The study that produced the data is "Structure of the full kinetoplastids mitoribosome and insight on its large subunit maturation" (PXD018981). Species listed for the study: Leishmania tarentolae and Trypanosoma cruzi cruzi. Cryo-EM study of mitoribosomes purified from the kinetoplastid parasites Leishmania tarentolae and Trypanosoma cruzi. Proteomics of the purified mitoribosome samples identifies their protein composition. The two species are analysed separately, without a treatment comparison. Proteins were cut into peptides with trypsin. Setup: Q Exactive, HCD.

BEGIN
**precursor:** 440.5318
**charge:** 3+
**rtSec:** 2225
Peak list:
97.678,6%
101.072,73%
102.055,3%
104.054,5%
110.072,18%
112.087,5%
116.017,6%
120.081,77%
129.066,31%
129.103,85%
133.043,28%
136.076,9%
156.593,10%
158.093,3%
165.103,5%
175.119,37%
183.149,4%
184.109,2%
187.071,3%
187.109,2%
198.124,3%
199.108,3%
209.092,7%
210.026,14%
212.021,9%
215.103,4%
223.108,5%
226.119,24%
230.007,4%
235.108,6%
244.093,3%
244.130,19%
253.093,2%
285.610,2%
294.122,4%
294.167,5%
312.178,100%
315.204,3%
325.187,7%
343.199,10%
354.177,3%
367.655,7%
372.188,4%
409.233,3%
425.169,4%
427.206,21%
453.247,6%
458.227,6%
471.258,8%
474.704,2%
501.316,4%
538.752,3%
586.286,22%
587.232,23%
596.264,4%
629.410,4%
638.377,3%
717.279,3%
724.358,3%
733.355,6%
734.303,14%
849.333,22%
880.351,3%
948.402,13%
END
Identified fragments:
* 312.18 = y2+
* 120.08 = Imm-F
* 101.07 = a2+
* 175.12 = y1+
* 129.07 = b2+
* 133.04 = Imm-C(cam)
* 587.23 = y4+
* 849.33 = y6+
* 586.29 = b6+
* 427.21 = y3+
* 244.13 = internal DK
* 110.07 = Imm-H
* 734.30 = y5+
* 948.40 = y7+
* 343.20 = internal DKV
* 156.59 = y2++
* 471.26 = b5+
* 367.66 = y5++
* 453.25 = b5-H2O+
* 733.36 = b7+
* 458.23 = internal DKVD
* 294.17 = y2-H2O+
* 112.09 = Imm-R-NH3
* 294.12 = y4++
* 425.17 = y6++
* 215.10 = internal VD
* 372.19 = b4+
* 596.26 = y9++
* 244.09 = b3+
* 538.75 = y8++
* 187.07 = internal AD
* 158.09 = y1-NH3+
* 354.18 = b4-H2O+
* 717.28 = y5-NH3+
* 474.70 = y7++
* 285.61 = y4-NH3++
* 253.09 = internal DH
* 187.11 = internal VD-CO
Match: GADKVDFC[Carbamidomethyl]DHR - near certain, 99%
Mods: carbamidomethylation on C8
Theoretical neutral mass: 1318.5724 Da
Precursor mass error: +0.9 ppm
Matched intensity: 73%
Cleavages seen: 9 of 10
Species: Leishmania tarentolae
Observed mass: 1318.574 Da